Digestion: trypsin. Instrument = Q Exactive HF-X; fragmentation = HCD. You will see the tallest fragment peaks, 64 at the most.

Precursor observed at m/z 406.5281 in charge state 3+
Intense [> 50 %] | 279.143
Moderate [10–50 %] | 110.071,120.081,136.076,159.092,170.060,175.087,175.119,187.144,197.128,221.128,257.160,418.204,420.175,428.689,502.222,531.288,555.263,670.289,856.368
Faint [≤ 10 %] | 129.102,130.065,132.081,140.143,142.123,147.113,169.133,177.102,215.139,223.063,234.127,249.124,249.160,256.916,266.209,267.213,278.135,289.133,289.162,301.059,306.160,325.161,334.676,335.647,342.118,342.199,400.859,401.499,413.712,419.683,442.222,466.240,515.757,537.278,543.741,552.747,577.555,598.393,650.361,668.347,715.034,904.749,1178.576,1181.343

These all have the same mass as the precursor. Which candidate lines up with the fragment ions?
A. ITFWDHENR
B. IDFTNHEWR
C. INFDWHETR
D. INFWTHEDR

A, namely ITFWDHENR.

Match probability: 99%
Assigned peaks: imm(W) (159.092) | int. TF-CO (221.128) | y5 (670.289) | b2-H2O (197.128) | y4 (555.263) | y3 (418.204) | imm(F) (120.081) | y6 (856.368) | y6(2+) (428.689) | y7(2+) (502.222) | y1 (175.119) | a2 (187.144) | imm(H) (110.071) | y6-NH3(2+) (420.175) | y2 (289.162) | y8(2+) (552.747) | y4(2+) (278.135) | b2 (215.139) | y5(2+) (335.647) | int. TF (249.124) | y6-H2O(2+) (419.683) | y8-H2O(2+) (543.741)